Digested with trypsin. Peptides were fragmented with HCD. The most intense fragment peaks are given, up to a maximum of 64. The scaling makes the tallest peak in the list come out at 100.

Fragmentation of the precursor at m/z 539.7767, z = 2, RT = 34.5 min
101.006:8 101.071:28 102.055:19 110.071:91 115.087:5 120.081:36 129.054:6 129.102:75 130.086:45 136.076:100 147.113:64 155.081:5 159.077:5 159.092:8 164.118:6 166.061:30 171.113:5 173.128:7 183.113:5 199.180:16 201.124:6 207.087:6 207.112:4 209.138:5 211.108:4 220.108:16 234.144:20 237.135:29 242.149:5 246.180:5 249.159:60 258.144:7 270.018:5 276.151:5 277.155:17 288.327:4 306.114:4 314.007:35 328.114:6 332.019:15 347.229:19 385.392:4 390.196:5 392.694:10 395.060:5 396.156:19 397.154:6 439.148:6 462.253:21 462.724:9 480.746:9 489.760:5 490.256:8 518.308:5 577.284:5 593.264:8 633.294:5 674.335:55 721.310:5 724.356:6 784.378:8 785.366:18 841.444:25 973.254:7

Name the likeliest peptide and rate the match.
1) YLQPDN(+0.98)LSK - 0.99

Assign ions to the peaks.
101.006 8 ?
101.071 28 immonium Q
102.055 19 ?
110.071 91 ?
115.087 5 ?
120.081 36 ?
129.054 6 ?
129.102 75 y1-H2O
130.086 45 y1-NH3
136.076 100 immonium Y
147.113 64 y1
155.081 5 ?
159.077 5 ?
159.092 8 ?
164.118 6 ?
166.061 30 ?
171.113 5 ?
173.128 7 internal LS-CO
183.113 5 internal LS-H2O
199.180 16 ?
201.124 6 internal LS
207.087 6 ?
207.112 4 ?
209.138 5 ?
211.108 4 ?
220.108 16 ?
234.144 20 y2
237.135 29 ?
242.149 5 internal LQ
246.180 5 ?
249.159 60 a2
258.144 7 ?
270.018 5 ?
276.151 5 ?
277.155 17 b2
288.327 4 ?
306.114 4 ?
314.007 35 ?
328.114 6 internal PDN(+0.98)
332.019 15 ?
347.229 19 y3
385.392 4 ?
390.196 5 ?
392.694 10 y7-H2O++
395.060 5 ?
396.156 19 ?
397.154 6 ?
439.148 6 ?
462.253 21 y4
462.724 9 ?
480.746 9 ?
489.760 5 ?
490.256 8 ?
518.308 5 ?
577.284 5 y5
593.264 8 ?
633.294 5 ?
674.335 55 y6
721.310 5 ?
724.356 6 ?
784.378 8 y7-H2O
785.366 18 y7-NH3
841.444 25 ?
973.254 7 ?

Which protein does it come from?
Microsomal triglyceride transfer protein large subunit (MTTP, P55157), residues 314 to 322.